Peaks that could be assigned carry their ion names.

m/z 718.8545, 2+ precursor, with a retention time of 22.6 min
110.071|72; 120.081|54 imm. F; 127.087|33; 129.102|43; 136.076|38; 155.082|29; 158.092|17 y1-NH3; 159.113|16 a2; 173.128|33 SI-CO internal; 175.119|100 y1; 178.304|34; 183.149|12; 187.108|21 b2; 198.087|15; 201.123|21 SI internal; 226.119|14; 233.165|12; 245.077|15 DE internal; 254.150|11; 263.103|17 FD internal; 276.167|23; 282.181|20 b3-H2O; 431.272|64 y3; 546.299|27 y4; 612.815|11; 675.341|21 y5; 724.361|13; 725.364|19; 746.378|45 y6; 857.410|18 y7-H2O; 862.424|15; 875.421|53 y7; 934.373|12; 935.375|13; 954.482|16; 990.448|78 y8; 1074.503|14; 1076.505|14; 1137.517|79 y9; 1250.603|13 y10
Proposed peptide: VSIFDEAEDKQR
P(correct): 99%
Calculated monoisotopic mass: 1435.6943 Da
Precursor mass error: +0.1 ppm
Backbone bonds with an ion: 9 of 11
Neutral mass: 1435.694 Da
Stretches of unproven order: V1-S2, K10-Q11

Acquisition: Species of origin: Scylla paramamosain. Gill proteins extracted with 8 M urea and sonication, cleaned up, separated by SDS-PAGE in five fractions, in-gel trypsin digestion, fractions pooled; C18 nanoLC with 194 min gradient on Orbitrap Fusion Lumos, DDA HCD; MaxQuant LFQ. Enzymatic digestion was performed using trypsin. Fragmentation was carried out by HCD, with Orbitrap Fusion Lumos as the instrument.